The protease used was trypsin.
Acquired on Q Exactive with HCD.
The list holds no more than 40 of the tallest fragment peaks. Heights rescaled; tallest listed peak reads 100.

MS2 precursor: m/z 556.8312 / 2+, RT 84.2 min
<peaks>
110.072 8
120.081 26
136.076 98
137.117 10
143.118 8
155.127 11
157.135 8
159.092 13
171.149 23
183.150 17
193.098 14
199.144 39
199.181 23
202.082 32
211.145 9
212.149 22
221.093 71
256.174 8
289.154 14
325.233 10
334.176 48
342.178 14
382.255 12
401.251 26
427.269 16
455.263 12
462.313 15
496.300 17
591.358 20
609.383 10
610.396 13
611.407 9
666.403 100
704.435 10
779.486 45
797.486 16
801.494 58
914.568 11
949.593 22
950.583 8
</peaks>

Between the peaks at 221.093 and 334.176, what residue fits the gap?
The gap is 113.083, which matches leucine or isoleucine (L/I), residue mass 113.084.

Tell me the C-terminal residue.
Lysine, written K.

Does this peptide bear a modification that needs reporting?
Yes. Modification entry: a heavy SILAC label on K11.

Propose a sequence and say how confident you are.
YGLIGLNGIGK[+8.0142] (99%)

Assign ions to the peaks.
Imm-Y at 136.076, y1-H2O at 137.117, y1 at 155.127, a2 at 193.098, y2 at 212.149, b2 at 221.093, y3 at 325.233, b3 at 334.176, GLNG internal at 342.178, y4 at 382.255, y5 at 496.300, y6 at 609.383, y7 at 666.403, y8 at 779.486, y10 at 949.593

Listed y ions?
y1, y2, y3, y4, y5, y6, y7, y8 and y10.

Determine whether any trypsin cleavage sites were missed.
None.

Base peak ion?
The identity of the m/z 666.403 peak is y7: the last 7 residues (GLNGIGK), charge 1+.

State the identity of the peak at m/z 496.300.
The ion observed at m/z 496.300 is y5. It represents the last 5 residues (NGIGK), charge 1+.